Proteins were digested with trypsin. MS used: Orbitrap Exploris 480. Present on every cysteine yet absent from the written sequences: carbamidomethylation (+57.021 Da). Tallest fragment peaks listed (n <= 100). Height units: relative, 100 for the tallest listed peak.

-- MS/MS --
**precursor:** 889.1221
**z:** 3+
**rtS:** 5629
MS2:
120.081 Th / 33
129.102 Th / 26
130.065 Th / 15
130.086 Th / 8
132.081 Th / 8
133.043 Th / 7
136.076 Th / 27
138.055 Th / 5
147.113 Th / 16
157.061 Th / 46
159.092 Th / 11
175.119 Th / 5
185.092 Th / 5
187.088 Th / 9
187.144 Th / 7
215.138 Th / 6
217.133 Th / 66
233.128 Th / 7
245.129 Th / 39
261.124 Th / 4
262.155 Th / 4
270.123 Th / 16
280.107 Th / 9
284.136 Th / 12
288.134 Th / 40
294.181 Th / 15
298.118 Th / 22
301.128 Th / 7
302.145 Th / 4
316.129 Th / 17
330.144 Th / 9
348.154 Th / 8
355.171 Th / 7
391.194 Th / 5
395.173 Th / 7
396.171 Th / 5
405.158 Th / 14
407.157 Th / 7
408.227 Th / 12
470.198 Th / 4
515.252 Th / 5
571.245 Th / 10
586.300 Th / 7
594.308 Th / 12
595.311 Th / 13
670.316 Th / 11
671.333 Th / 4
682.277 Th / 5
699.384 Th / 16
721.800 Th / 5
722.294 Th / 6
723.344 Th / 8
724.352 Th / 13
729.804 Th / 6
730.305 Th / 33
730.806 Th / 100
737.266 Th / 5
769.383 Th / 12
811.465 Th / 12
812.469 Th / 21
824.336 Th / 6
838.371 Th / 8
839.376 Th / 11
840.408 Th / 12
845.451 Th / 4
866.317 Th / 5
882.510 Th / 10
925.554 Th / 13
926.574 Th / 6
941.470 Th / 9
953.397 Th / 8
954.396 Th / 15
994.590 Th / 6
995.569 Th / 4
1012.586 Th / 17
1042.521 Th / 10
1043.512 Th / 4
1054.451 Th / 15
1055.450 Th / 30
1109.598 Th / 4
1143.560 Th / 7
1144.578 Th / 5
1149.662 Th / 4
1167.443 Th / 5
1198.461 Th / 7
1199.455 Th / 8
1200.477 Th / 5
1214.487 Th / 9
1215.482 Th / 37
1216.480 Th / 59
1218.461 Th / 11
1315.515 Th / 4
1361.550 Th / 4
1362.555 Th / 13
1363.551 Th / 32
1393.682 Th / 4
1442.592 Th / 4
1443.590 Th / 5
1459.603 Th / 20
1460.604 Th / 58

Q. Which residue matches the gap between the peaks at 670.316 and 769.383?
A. They sit 99.067 apart, and that matches valine (V) (residue mass 99.068).

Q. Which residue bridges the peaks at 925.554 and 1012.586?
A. Difference 87.032, in line with serine (S) (residue mass 87.032).

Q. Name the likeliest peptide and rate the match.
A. HYTLALLLSPYSYTTTAVVTDAHQ 0.99

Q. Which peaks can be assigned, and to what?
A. immonium Y = 136.076, y2 = 284.136, b2 = 301.128, y3 = 355.171, y4 = 470.198, b4 = 515.252, y5 = 571.245, b5 = 586.300, y6 = 670.316, b6 = 699.384, y7 = 769.383, b7 = 812.469, y8 = 840.408, b8 = 925.554, y9 = 941.470, b9-H2O = 994.590, b9 = 1012.586, y10 = 1042.521, y11 = 1143.560, y13 = 1393.682

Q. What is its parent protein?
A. Transthyretin (ttr, A0A8P4KCR1), residues 128 to 151.